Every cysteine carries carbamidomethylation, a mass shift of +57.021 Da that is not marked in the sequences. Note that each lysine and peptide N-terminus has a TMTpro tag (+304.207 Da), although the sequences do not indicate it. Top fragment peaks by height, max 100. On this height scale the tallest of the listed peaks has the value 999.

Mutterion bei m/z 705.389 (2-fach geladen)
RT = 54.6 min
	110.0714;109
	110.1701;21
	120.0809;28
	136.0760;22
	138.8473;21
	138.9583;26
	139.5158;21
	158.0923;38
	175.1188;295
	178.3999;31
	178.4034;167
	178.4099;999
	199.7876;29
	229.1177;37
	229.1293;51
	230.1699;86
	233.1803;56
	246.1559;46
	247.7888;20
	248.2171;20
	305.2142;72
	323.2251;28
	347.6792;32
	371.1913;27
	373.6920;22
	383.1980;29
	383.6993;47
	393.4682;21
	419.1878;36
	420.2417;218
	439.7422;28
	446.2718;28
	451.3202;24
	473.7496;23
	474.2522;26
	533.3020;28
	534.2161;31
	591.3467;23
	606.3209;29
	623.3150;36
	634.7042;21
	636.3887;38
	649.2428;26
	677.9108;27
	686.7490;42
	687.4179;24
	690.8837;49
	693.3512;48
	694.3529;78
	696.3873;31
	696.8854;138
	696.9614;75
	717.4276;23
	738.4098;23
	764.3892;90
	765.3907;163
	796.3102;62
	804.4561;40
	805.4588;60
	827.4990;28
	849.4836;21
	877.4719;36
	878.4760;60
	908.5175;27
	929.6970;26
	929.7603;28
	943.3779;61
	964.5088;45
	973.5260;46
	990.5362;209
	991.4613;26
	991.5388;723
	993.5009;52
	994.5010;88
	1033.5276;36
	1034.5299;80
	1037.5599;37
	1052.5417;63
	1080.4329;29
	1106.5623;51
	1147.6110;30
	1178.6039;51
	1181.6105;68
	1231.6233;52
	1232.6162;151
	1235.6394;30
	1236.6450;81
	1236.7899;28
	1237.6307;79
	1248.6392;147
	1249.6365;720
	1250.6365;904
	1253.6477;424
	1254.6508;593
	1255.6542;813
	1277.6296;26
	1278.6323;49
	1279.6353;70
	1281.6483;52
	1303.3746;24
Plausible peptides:
- DWSALSSLAR (confidence 90%)
Modifications: only the fixed ones
Bond coverage: 8 of 9
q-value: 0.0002
Source protein: Ladinin-1 (LAD1, O00515)
Position in protein: 7-16
Taxon: Homo sapiens
Residues whose order the peaks leave open: S7-L8
Marked peaks:
y1	175.1188
y2	246.1559
y4	446.2718
y5	533.3020
y7	717.4276
y8	804.4561
y9	990.5362
b1	420.2417
b2	606.3209
b3	693.3512
b4	764.3892
b5	877.4719
b6	964.5088
y1-NH3	158.0923
y2-NH3	229.1293
b7-H2O	1033.5276
a5	849.4836
p-H2O(2+)	696.3873
intact tag	305.2142

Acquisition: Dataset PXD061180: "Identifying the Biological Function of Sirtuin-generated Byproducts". The sample was sourced from Homo sapiens. Recorded for this sample: strain: HCT116; material: cell lysate; extract: soluble fraction after 48-58 °C heat gradient; multiplexed treatments: water control, O-acetyl-ADP-ribose, ADP-ribose, nicotinamide, NAD, AMP (1 mM each). The enzyme used for digestion was trypsin. MS instrument: Orbitrap Fusion Lumos | fragmentation: HCD.